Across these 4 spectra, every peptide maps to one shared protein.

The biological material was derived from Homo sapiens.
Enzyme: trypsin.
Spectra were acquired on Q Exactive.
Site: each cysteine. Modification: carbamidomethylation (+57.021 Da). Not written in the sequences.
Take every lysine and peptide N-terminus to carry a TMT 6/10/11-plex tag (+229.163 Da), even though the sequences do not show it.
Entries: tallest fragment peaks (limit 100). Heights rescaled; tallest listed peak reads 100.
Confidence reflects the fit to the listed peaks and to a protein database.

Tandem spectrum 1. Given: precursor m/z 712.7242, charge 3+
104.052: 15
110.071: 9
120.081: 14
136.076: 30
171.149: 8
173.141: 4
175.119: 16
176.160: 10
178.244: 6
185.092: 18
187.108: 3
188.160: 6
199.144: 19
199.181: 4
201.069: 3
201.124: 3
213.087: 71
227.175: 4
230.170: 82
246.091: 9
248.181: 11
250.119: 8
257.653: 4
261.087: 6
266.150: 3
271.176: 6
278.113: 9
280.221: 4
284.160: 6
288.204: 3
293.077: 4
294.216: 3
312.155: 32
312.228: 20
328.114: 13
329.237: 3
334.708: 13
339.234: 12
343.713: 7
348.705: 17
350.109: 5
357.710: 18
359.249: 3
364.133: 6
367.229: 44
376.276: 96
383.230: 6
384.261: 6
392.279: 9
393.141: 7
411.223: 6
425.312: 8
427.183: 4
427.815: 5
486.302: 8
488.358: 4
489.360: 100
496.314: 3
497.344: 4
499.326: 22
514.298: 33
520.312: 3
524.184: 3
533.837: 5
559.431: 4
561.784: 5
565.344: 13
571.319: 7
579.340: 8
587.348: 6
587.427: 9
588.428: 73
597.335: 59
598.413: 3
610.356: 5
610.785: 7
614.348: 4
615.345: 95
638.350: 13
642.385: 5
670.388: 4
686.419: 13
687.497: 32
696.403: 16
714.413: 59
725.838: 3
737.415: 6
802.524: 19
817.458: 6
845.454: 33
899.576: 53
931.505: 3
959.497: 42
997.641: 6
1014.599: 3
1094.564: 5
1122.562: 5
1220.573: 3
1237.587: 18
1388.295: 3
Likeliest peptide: HFTVMNYDPDVVLK
Estimated confidence: 99%
Interpreted peaks:
| m/z | ion |
|---|---|
| 104.052 | imm M |
| 110.071 | imm H |
| 120.081 | imm F |
| 136.076 | imm Y |
| 171.149 | internal-VV-CO |
| 185.092 | internal-DP-CO |
| 199.144 | internal-VV |
| 201.124 | internal-TV |
| 213.087 | internal-DP |
| 230.170 | cleaved tag |
| 246.091 | internal-MN |
| 250.119 | internal-NY-CO |
| 257.653 | b2 2+ |
| 278.113 | internal-NY |
| 312.155 | internal-PDV |
| 312.228 | internal-VVL |
| 328.114 | internal-DPD |
| 339.234 | a1 |
| 348.705 | b4-H2O 2+ |
| 357.710 | b4 2+ |
| 359.249 | y1-NH3 |
| 367.229 | b1 |
| 376.276 | y1 |
| 393.141 | internal-NYD |
| 411.223 | internal-PDVV |
| 427.183 | internal-DPDV |
| 486.302 | a2 |
| 489.360 | y2 |
| 514.298 | b2 |
| 524.184 | internal-MNYD |
| 561.784 | b7 2+ |
| 587.348 | a3 |
| 588.428 | y3 |
| 597.335 | b3-H2O |
| 610.785 | b8-NH3 2+ |
| 615.345 | b3 |
| 686.419 | a4 |
| 687.497 | y4 |
| 696.403 | b4-H2O |
| 714.413 | b4 |
| 802.524 | y5 |
| 817.458 | a5 |
| 845.454 | b5 |
| 899.576 | y6 |
| 931.505 | a6 |
| 959.497 | b6 |
| 1014.599 | y7 |
| 1094.564 | a7 |
| 1122.562 | b7 |
| 1237.587 | b8 |

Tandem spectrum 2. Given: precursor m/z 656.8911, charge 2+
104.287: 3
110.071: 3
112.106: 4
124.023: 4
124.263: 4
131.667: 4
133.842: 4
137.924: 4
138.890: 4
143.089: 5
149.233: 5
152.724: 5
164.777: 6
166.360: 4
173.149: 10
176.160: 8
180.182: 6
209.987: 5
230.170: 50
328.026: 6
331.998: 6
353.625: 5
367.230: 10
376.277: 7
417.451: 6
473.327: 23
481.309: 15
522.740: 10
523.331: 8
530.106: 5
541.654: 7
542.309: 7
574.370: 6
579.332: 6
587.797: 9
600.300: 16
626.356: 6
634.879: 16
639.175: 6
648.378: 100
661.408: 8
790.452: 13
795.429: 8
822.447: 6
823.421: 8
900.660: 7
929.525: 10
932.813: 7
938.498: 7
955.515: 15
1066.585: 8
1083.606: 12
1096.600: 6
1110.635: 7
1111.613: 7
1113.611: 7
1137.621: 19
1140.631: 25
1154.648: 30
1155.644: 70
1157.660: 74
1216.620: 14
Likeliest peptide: HRESTPK
Estimated confidence: 99%
Interpreted peaks:
| m/z | ion |
|---|---|
| 110.071 | imm H |
| 230.170 | cleaved tag |
| 367.230 | b1 |
| 376.277 | y1 |
| 473.327 | y2 |
| 523.331 | b2 |
| 574.370 | y3 |
| 648.378 | parent-NH3 2+ |
| 661.408 | y4 |
| 790.452 | y5 |
| 822.447 | b5-H2O |
| 823.421 | b5-NH3 |
| 929.525 | y6-NH3 |

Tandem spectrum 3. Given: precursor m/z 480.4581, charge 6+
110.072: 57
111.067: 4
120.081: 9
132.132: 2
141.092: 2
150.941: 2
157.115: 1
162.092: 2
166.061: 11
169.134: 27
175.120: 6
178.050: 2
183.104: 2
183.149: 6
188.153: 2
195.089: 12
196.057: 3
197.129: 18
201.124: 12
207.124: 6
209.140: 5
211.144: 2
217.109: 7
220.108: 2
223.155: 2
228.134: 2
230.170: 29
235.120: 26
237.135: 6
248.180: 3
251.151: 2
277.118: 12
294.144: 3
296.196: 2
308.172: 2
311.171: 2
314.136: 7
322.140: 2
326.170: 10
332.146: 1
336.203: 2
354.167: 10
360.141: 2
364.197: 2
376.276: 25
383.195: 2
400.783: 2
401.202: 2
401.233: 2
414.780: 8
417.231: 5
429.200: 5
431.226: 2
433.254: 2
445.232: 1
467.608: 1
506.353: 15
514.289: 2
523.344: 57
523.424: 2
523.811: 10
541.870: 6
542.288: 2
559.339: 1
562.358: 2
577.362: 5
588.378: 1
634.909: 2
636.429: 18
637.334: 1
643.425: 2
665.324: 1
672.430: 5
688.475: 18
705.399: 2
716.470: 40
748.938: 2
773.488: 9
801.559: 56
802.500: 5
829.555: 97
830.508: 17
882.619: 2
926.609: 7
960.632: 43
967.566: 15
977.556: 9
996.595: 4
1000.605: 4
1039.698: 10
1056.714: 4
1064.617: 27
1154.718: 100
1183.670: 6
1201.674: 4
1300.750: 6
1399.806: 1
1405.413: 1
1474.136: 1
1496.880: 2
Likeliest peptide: EKLPLDINPVVHPHGHIFK
Estimated confidence: 99%
Interpreted peaks:
| m/z | ion |
|---|---|
| 110.072 | imm H |
| 120.081 | imm F |
| 169.134 | internal-PV-CO |
| 183.149 | internal-LP-CO |
| 195.089 | internal-HG |
| 197.129 | internal-PV |
| 207.124 | internal-HP-CO |
| 209.140 | internal-VH-CO |
| 211.144 | internal-LP |
| 223.155 | internal-HI-CO |
| 228.134 | internal-IN |
| 230.170 | cleaved tag |
| 235.120 | internal-HP |
| 237.135 | internal-VH |
| 251.151 | internal-HI |
| 296.196 | internal-PVV |
| 308.172 | internal-GHI |
| 311.171 | internal-NPV |
| 326.170 | internal-PLD |
| 332.146 | internal-HGH |
| 336.203 | internal-VVH |
| 376.276 | y1 |
| 401.233 | y8 3+ |
| 429.200 | internal-HPHG |
| 433.254 | internal-PVVH |
| 445.232 | internal-HGHI |
| 523.344 | y2 |
| 636.429 | y3 |
| 688.475 | a2 |
| 716.470 | b2 |
| 748.938 | y11 2+ |
| 773.488 | y4 |
| 801.559 | a3 |
| 829.555 | b3 |
| 830.508 | y5 |
| 926.609 | b4 |
| 967.566 | y6 |
| 1039.698 | b5 |
| 1064.617 | y7 |
| 1154.718 | b6 |
| 1201.674 | y8 |
| 1300.750 | y9 |
| 1399.806 | y10 |
| 1496.880 | y11 |

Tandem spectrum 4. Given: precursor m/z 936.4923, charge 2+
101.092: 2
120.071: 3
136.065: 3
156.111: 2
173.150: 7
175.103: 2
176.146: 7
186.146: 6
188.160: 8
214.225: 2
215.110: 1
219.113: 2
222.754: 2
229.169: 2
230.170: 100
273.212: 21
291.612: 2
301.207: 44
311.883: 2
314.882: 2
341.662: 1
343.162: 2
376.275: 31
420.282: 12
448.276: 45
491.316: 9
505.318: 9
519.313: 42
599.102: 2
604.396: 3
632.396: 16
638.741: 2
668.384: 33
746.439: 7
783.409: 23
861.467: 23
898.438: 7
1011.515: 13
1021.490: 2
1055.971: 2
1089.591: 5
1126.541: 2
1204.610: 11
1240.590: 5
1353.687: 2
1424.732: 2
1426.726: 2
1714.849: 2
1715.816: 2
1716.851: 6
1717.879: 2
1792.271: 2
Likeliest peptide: AFALNDLDDYEK
Estimated confidence: 99%
Interpreted peaks:
| m/z | ion |
|---|---|
| 219.113 | internal-FA |
| 230.170 | cleaved tag |
| 273.212 | a1 |
| 301.207 | b1 |
| 343.162 | internal-LND |
| 376.275 | y1 |
| 420.282 | a2 |
| 448.276 | b2 |
| 491.316 | a3 |
| 505.318 | y2 |
| 519.313 | b3 |
| 632.396 | b4 |
| 668.384 | y3 |
| 746.439 | b5 |
| 783.409 | y4 |
| 861.467 | b6 |
| 898.438 | y5 |
| 1011.515 | y6 |
| 1126.541 | y7 |
| 1204.610 | b9 |
| 1240.590 | y8 |
| 1353.687 | y9 |

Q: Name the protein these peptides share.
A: Tubulin--tyrosine ligase-like protein 12 (TTLL12, Q14166).

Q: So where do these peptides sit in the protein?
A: EKLPLDINPVVHPHGHIFK (288-306), HRESTPK (441-447), AFALNDLDDYEK (499-510), HFTVMNYDPDVVLK (511-524).

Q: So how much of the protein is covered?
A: Coverage 8% (52/644 residues).